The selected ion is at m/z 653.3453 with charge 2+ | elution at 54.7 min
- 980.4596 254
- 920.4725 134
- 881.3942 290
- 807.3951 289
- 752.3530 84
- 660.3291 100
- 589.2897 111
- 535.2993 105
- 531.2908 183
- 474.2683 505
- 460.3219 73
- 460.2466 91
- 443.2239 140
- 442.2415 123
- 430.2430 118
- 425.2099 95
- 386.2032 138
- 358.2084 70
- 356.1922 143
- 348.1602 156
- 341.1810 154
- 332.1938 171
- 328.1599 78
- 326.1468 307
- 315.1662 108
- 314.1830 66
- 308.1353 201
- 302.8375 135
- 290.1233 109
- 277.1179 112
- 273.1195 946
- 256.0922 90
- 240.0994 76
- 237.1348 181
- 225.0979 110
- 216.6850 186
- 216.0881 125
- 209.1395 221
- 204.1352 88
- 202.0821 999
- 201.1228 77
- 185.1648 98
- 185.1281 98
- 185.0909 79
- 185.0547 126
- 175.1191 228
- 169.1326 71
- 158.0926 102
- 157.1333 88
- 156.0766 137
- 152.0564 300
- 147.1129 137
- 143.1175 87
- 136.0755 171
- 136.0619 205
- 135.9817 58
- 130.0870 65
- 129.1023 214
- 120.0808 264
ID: SNALIFEAQQGK [almost certain, 99%]
Molecular formula: C57H92N16O19; Error: +2.7 ppm; Intensity explained: 45%; Backbone bonds with an ion: 10 of 11; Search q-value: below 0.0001; Neutral mass: 1304.676 Da; Order taken from the database: S1-N2
Marked peaks:
- 980.4596 254 n/a
- 920.4725 134 y8
- 881.3942 290 n/a
- 807.3951 289 y7
- 752.3530 84 n/a
- 660.3291 100 y6
- 589.2897 111 n/a
- 535.2993 105 n/a
- 531.2908 183 y5
- 474.2683 505 n/a
- 460.3219 73 n/a
- 460.2466 91 y4
- 443.2239 140 y4-NH3
- 442.2415 123 y4-H2O
- 430.2430 118 n/a
- 425.2099 95 n/a
- 386.2032 138 b4
- 358.2084 70 a4
- 356.1922 143 n/a
- 348.1602 156 n/a
- 341.1810 154 n/a
- 332.1938 171 y3
- 328.1599 78 internal AQQ
- 326.1468 307 n/a
- 315.1662 108 y3-NH3
- 314.1830 66 y3-H2O
- 308.1353 201 n/a
- 302.8375 135 n/a
- 290.1233 109 n/a
- 277.1179 112 n/a
- 273.1195 946 b3
- 256.0922 90 b3-NH3
- 240.0994 76 n/a
- 237.1348 181 n/a
- 225.0979 110 n/a
- 216.6850 186 n/a
- 216.0881 125 n/a
- 209.1395 221 n/a
- 204.1352 88 y2
- 202.0821 999 b2
- 201.1228 77 n/a
- 185.1648 98 n/a
- 185.1281 98 n/a
- 185.0909 79 n/a
- 185.0547 126 b2-NH3
- 175.1191 228 n/a
- 169.1326 71 n/a
- 158.0926 102 n/a
- 157.1333 88 n/a
- 156.0766 137 n/a
- 152.0564 300 n/a
- 147.1129 137 y1
- 143.1175 87 n/a
- 136.0755 171 n/a
- 136.0619 205 n/a
- 135.9817 58 n/a
- 130.0870 65 y1-NH3
- 129.1023 214 y1-H2O
- 120.0808 264 Imm-F

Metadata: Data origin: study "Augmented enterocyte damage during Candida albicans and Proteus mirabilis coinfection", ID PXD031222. The study's record names Candida albicans and Proteus mirabilis HI4320. Experimental condition: strain: HI4320; medium: KBM cell culture medium; treatment: none (unconditioned medium); time: 5 h. Protein digestion was performed with trypsin. Instrument | Q Exactive HF.